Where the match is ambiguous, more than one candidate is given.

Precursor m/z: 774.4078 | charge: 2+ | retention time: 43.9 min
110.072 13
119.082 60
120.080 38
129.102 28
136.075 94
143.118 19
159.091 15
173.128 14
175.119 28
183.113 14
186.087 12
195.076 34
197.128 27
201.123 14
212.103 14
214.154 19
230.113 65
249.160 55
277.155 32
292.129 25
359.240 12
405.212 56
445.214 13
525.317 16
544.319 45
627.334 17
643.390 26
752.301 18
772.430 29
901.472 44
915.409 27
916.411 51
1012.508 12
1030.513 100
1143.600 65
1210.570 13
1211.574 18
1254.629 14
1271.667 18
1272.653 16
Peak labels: y9 (1030.513) | immonium Y (136.075) | y10 (1143.600) | b3 (405.212) | a2 (249.160) | y5 (544.319) | y8 (901.472) | b2 (277.155) | y7 (772.430) | y1 (175.119) | y6 (643.390) | internal YQ (292.129) | y11 (1271.667) | y11-H2O++ (627.334) | y11-NH3 (1254.629) | internal GQ (186.087) | y9-H2O (1012.508) | y3 (359.240)
Potential peptides:
1) LYQIEEEVGQAIR: very strong, 99%
Mods: none; Elemental formula: C68H110N18O23; Calculated mass: 1546.7991 Da; Mass error: +1.2 ppm; Share of listed intensity explained: 56%; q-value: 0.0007; Precursor neutral mass: 1546.801 Da; Specificity: one end was not made by the enzyme

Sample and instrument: Conditions of this sample: material: liver. enzyme=trypsin. MS/MS fragmentation: HCD.